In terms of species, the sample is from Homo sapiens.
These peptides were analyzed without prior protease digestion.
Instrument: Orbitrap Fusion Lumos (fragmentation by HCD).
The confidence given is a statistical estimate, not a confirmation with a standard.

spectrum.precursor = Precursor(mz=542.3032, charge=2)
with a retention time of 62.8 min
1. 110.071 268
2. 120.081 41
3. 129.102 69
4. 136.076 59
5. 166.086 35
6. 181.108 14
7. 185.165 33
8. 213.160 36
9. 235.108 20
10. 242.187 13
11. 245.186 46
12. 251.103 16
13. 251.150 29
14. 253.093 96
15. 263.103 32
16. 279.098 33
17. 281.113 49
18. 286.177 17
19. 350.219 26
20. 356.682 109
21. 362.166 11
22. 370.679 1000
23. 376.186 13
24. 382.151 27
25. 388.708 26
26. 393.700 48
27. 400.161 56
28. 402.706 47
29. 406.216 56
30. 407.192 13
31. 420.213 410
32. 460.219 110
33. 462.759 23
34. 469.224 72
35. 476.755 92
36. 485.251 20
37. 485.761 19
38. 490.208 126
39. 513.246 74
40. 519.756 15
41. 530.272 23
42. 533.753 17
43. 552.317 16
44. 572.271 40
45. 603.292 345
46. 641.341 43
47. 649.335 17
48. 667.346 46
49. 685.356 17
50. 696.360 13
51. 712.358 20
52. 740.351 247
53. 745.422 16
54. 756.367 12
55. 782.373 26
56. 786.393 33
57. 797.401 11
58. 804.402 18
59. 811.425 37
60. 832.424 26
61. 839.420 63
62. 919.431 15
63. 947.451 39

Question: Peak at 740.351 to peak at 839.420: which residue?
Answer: The gap is 99.069, which matches valine (V), residue mass 99.068.

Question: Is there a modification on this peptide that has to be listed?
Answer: No, none to report.

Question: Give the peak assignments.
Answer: 245.186 -> y2 +LL, 490.208 -> b4, 603.292 -> b5 +L, 740.351 -> b6 +H, 370.679 -> b6++, 839.420 -> b7 +V, 420.213 -> b7++, 476.755 -> b8++ +L, 362.166 -> b6-NH3++, 712.358 -> a6, 811.425 -> a7, 185.165 -> int(VL-CO), 213.160 -> int(VL), 251.150 -> int(LH), 350.219 -> int(LHV), 110.071 -> Imm-H

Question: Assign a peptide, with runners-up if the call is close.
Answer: RMSDLHVLL
Certainty: 99%
Apparently also in the isolation window: HDFLKYDF/2 at m/z 542.76, with 166.086 -> y1, 253.093 -> b2, 281.113 -> y2, 400.161 -> b3, 513.246 -> b4, 572.271 -> y4, 641.341 -> b5, 685.356 -> y5, 804.402 -> b6, 832.424 -> y6, 919.431 -> b7, 947.451 -> y7